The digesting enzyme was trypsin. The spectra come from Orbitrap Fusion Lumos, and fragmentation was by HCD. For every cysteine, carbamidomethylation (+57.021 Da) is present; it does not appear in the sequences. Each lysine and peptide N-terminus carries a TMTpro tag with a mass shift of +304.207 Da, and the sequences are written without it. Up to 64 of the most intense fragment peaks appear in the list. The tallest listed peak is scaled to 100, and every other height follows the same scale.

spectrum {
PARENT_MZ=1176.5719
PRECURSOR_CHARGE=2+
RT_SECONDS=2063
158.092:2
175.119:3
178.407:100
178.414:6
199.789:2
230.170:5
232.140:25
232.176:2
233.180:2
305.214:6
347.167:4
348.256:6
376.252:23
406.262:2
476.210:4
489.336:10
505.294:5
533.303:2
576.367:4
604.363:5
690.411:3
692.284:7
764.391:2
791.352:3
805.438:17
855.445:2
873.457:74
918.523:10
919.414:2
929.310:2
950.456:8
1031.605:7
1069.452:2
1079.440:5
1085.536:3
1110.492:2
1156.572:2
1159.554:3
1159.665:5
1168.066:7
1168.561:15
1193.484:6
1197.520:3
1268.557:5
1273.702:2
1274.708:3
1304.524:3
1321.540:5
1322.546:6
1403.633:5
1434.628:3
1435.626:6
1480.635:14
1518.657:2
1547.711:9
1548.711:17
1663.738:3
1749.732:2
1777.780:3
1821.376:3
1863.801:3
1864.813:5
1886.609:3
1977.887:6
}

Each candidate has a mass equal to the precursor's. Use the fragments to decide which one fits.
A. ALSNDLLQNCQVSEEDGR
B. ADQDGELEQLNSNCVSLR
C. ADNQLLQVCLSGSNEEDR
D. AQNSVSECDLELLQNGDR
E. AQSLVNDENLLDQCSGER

A fits best.

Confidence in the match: confident, 99%
Annotation:
y1: 175.119
y2: 232.140
y3: 347.167
y4: 476.210
y6: 692.284
y7: 791.352
y8: 919.414
y9: 1079.440
y10: 1193.484
y11: 1321.540
y12: 1434.628
y13: 1547.711
y16: 1863.801
b1: 376.252
b2: 489.336
b3: 576.367
b4: 690.411
b5: 805.438
b6: 918.523
b7: 1031.605
b8: 1159.665
b9: 1273.702
y1-17: 158.092
y11-17: 1304.524
a1: 348.256
p-17^2+: 1168.066
cleaved tag: 305.214
p-17^2+ 13C: 1168.561
b9 13C: 1274.708
y11 13C: 1322.546
y13 13C: 1548.711
y16 13C: 1864.813